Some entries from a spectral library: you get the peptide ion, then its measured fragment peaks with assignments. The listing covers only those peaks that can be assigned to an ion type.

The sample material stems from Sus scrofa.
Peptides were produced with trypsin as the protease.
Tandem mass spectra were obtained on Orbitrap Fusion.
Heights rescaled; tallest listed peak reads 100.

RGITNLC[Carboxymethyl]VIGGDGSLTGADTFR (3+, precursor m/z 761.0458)
[175.118, 7%] (y1)
[287.097, 6%] (internal GGDG)
[343.161, 7%] (internal IGGD)
[408.705, 7%] (b7(2+))
[423.234, 17%] (y3)
[458.239, 5%] (b8(2+))
[458.741, 5%] (b8(2+) iso1)
[514.779, 6%] (b9(2+))
[538.261, 12%] (y4)
[542.304, 7%] (b5)
[609.296, 12%] (y5)
[655.387, 21%] (b6)
[666.320, 75%] (y6)
[683.834, 6%] (y14(2+))
[692.336, 8%] (b14-H2O(2+))
[701.341, 7%] (b14(2+))
[749.360, 5%] (y7-H2O)
[767.367, 100%] (y7)
[816.403, 51%] (b7)
[880.451, 35%] (y8)
[887.476, 15%] (a8)
[915.470, 99%] (b8)
[967.483, 16%] (y9)
[1000.559, 10%] (a9)
[1024.505, 30%] (y10)
[1028.554, 56%] (b9)
[1085.573, 19%] (b10)
[1139.535, 10%] (y11)
[1142.594, 8%] (b11)
[1196.553, 20%] (y12)
[1235.566, 12%] (y13-H2O)
[1253.575, 55%] (y13)
[1257.622, 9%] (b12)
[1314.646, 7%] (b13)
[1348.645, 5%] (y14-H2O)
[1366.657, 11%] (y14)
[1383.669, 16%] (b14-H2O)
[1401.678, 11%] (b14)
Posterior probability: 99%